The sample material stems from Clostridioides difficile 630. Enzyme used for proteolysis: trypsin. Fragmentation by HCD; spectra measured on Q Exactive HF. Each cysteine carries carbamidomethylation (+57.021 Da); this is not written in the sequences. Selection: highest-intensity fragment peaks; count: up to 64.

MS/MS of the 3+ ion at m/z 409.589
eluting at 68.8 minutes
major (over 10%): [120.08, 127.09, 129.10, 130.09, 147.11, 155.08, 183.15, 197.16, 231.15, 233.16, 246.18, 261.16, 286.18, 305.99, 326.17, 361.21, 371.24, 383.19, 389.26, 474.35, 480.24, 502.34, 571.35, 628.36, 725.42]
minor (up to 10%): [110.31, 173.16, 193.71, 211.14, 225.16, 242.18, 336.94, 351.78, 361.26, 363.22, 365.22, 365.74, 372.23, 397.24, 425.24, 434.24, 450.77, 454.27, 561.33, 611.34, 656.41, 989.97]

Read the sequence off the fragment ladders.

The neutral mass is 1225.745 Da for the 3+ precursor at m/z 409.589.

y series, C-terminal end first, starting from the mass of water plus a proton (19.018):
y1 147.11: +128.09 = K
y2 246.18: +99.07 = V
y3 361.21: +115.03 = D
y5 571.35: +210.14 = a gap, perhaps L/I + P
y6 628.36: +57.01 = G
y7 725.42: +97.06 = P
Between the last y ion and the whole peptide (MH+): 501.33 = an unassigned stretch

b ladder, starting at 1.007 for a proton, read from the N-terminus:
b2 242.18: +241.17 = a gap, perhaps K + L/I
b3 389.26: +147.08 = F
b4 502.34: +113.08 = L/I
b6 656.41: +154.07 = a gap, perhaps G + P

These singly charged ions give only part of the sequence: [gap 241.17]FLPG[gap 210.14]DVK. L is written for L/I.

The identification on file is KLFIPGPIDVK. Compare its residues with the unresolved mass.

241.17 Da is KL, whose residues add up to 241.179.
210.14 Da is PI, whose residues add up to 210.137.
Calculated mass 1225.743 Da; observed 1225.745 Da.

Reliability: almost certain
Ions assigned:
120.08 → Imm-F
127.09 → int. PG-CO
129.10 → y1-H2O
130.09 → y1-NH3
147.11 → y1
155.08 → int. PG
183.15 → int. IP-CO
211.14 → int. IP
225.16 → b2-NH3
233.16 → int. LF-CO
242.18 → b2
246.18 → y2
261.16 → int. LF
286.18 → y5²⁺
326.17 → int. PID
361.21 → y3
361.26 → a3
363.22 → y7²⁺
365.22 → int. IPGP
371.24 → b3-H2O
372.23 → b3-NH3
383.19 → int. GPID
389.26 → b3
425.24 → int. PIDV
474.35 → a4
480.24 → int. PGPID
502.34 → b4
571.35 → y5
611.34 → y6-NH3
628.36 → y6
656.41 → b6
725.42 → y7